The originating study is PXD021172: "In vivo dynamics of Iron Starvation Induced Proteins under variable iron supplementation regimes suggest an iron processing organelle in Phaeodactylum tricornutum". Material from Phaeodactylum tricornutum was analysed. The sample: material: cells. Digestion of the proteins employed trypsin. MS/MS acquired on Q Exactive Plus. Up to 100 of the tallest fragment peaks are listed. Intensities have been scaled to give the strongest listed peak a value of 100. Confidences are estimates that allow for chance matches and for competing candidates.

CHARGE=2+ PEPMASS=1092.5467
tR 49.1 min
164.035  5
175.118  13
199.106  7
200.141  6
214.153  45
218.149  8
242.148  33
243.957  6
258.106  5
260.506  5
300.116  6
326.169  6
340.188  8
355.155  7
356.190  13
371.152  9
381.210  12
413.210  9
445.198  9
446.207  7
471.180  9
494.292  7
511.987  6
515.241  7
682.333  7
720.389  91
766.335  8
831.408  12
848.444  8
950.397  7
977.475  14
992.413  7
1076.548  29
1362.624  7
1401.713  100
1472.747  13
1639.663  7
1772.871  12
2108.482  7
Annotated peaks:
218.149 → y2
381.210 → y3
494.292 → y4
720.389 → y6
848.444 → y7
977.475 → y8
1076.548 → y9
1401.713 → y12
1472.747 → y13
242.148 → b2
356.190 → b3
413.210 → b4
831.408 → y7-NH3
766.335 → b8-NH3
992.413 → b10-NH3
214.153 → a2
258.106 → int(EQ)
300.116 → int(PSD)
326.169 → int(PEV)
371.152 → int(PSDA)
682.333 → int(PEVVEQ)
Possible peptides:
1. [+57.0215]-LANGPSDAPEVVEQPELYAK - moderate, 65%
Measured neutral mass: 2183.079 Da